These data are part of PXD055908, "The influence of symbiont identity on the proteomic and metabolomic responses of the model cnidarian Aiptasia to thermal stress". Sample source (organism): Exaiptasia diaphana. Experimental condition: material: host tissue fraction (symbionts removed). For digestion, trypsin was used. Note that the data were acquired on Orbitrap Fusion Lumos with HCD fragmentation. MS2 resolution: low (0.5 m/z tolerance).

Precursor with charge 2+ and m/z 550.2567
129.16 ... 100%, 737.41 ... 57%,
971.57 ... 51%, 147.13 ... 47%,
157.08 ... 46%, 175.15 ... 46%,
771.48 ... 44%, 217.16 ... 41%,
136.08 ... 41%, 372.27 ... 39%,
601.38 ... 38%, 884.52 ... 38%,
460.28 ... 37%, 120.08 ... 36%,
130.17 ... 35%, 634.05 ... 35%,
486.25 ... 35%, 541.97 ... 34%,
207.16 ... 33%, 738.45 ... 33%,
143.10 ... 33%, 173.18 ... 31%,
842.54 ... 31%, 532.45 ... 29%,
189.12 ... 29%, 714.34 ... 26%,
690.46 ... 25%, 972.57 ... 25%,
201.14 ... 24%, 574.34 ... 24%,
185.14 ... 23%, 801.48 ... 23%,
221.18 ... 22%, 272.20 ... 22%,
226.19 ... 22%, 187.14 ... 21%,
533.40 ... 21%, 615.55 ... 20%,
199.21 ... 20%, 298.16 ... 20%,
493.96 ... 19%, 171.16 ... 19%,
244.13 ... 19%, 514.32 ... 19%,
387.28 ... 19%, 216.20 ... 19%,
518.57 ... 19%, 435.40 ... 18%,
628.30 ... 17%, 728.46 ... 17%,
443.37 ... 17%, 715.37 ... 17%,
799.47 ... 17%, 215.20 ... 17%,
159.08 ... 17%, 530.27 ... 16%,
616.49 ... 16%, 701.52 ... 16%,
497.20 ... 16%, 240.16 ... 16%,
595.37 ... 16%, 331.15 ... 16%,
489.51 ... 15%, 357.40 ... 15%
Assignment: GASFYNPSEK
Posterior probability: 99%
Modified residues: none | Molecular formula: C49H70N12O17 | Calculated monoisotopic mass: 1098.4982 Da | Error: +0.6 ppm | Intensity explained: 31% | Backbone bonds with an ion: 6 of 9 | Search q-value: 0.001 | Protein: UMOD/GP2/OIT3-like D8C domain-containing protein (A0A913XYM3) | Residues: 278-287 | Observed mass: 1098.499 Da | Order not fixed by the main ion series: G1-A2, P7-E9
Labelled peaks: 120.08 [F immonium], 129.16 [b2], 136.08 [Y immonium], 147.13 [y1], 216.20 [b3], 460.28 [y4], 486.25 [y8++], 574.34 [y5], 737.41 [y6], 738.45 [y6 13C], 884.52 [y7], 971.57 [y8], 972.57 [y8 13C]